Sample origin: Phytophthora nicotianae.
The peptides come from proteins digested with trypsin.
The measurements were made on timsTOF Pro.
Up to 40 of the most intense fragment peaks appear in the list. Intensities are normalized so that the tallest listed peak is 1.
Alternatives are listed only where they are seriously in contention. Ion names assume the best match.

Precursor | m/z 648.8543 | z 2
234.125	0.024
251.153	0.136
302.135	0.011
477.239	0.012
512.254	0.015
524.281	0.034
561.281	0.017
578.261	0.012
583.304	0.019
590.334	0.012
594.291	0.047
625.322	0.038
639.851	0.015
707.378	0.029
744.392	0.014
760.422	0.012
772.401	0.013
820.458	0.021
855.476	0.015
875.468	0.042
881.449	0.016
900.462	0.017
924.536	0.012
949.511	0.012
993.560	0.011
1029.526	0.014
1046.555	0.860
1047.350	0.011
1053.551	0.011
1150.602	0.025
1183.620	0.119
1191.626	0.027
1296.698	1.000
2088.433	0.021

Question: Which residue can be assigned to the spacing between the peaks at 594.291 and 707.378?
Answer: The difference is 113.087, which corresponds to leucine or isoleucine (L/I), residue mass 113.084.

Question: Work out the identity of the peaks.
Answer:
m/z 251.15: b2
m/z 477.24: b4
m/z 583.30: y10-H2O^2
m/z 590.33: b5
m/z 594.29: y5
m/z 625.32: internal PEILGD
m/z 639.85: precursor-H2O^2
m/z 707.38: y6
m/z 760.42: b7
m/z 820.46: y7
m/z 875.47: b8
m/z 949.51: y8
m/z 1029.53: y9-NH3
m/z 1046.56: y9
m/z 1150.60: b10
m/z 1183.62: y10
m/z 1296.70: precursor

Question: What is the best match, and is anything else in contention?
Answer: LHPEILGDFQK, probability 0.99

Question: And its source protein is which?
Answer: fructose-bisphosphate aldolase (AM588_10005786, A0A0W8DBU9), residues 235 to 245; it is shared, with other genes numbering 2.

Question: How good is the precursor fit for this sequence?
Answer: Compared with the calculated m/z (648.8510), the error amounts to +5.1 ppm.

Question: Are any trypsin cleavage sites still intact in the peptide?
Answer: The peptide contains none.